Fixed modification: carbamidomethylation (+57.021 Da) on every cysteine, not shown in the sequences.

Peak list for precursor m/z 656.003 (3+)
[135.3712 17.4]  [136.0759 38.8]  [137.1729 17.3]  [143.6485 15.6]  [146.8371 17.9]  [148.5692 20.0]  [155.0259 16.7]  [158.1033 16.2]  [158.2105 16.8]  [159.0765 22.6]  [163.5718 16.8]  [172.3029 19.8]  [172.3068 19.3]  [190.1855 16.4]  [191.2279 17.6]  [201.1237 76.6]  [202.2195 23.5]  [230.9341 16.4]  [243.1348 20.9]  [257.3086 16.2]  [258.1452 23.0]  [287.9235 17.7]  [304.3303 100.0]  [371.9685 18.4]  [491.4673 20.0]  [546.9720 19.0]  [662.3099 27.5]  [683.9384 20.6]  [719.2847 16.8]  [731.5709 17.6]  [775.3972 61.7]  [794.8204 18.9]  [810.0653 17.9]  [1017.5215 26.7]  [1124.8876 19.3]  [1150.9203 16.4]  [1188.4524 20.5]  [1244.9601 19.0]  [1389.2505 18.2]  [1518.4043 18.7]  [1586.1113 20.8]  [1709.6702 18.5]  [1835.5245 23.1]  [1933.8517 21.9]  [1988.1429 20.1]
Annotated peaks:
m/z 159.0765: b2
m/z 201.1237: y2-NH3
m/z 258.1452: b3
m/z 662.3099: y6
m/z 775.3972: y7
m/z 1017.5215: y9
Call: TGVFPSNFVEIITDNNAK (good)
Mods: none
Molecular formula: C88H136N22O29
Monoisotopic mass: 1964.9844 Da
Matched intensity: 22%
Bond coverage: 5 of 17
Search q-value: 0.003

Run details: enzyme=trypsin. Measured on Q Exactive.